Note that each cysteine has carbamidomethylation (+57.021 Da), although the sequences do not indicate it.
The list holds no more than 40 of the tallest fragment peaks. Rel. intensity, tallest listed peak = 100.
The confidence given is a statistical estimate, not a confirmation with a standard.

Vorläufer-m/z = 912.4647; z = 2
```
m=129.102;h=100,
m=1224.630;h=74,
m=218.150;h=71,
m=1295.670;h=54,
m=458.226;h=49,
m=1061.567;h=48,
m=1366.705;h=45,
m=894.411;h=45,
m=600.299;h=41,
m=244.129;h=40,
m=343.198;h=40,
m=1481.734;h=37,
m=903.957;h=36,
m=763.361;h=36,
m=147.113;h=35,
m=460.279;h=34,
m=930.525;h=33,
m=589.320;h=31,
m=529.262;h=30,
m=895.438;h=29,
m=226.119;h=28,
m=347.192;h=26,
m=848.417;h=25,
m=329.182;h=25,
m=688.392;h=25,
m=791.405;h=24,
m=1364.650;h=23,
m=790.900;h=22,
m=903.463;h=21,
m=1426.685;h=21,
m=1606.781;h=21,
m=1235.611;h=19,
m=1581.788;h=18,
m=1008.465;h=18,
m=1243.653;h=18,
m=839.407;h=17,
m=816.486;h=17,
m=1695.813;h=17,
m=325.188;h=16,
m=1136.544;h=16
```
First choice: KDVDAAYMNKVELEAK
Confidence: 99%
Calculated mass: 1822.9135 Da
Error: +0.7 ppm
Intensity explained: 92%
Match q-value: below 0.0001
Neutral mass: 1822.915 Da
Order taken from the database: none
Explained peaks:
```
m=129.102;h=100 [y1-H2O],
m=1224.630;h=74 [y10],
m=218.150;h=71 [y2],
m=1295.670;h=54 [y11],
m=458.226;h=49 [b4],
m=1061.567;h=48 [y9],
m=1366.705;h=45 [y12],
m=894.411;h=45 [b8],
m=600.299;h=41 [b6],
m=244.129;h=40 [b2],
m=343.198;h=40 [b3],
m=1481.734;h=37 [y13],
m=903.957;h=36 [p-NH3^2+],
m=763.361;h=36 [b7],
m=147.113;h=35 [y1],
m=460.279;h=34 [y4],
m=930.525;h=33 [y8],
m=589.320;h=31 [y5],
m=529.262;h=30 [b5],
m=895.438;h=29 [none],
m=226.119;h=28 [b2-H2O],
m=347.192;h=26 [y3],
m=848.417;h=25 [y15^2+],
m=329.182;h=25 [y3-H2O],
m=688.392;h=25 [y6],
m=791.405;h=24 [y14^2+ 13C],
m=1364.650;h=23 [b12],
m=790.900;h=22 [y14^2+],
m=903.463;h=21 [p-H2O^2+],
m=1426.685;h=21 [none],
m=1606.781;h=21 [b14],
m=1235.611;h=19 [b11],
m=1581.788;h=18 [none],
m=1008.465;h=18 [none],
m=1243.653;h=18 [none],
m=839.407;h=17 [b15^2+],
m=816.486;h=17 [y7],
m=1695.813;h=17 [y15],
m=325.188;h=16 [b3-H2O],
m=1136.544;h=16 [b10]
```

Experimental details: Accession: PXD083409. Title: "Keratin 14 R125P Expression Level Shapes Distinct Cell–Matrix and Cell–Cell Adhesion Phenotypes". Sample source (organism): Homo sapiens. The sample: material: integrin adhesion complexes from keratinocytes; time: 72 h culture; extract: DTBP-crosslinked integrin adhesion complex isolation, in-gel trypsin digestion. Digest: trypsin. MS/MS acquired on Q Exactive HF.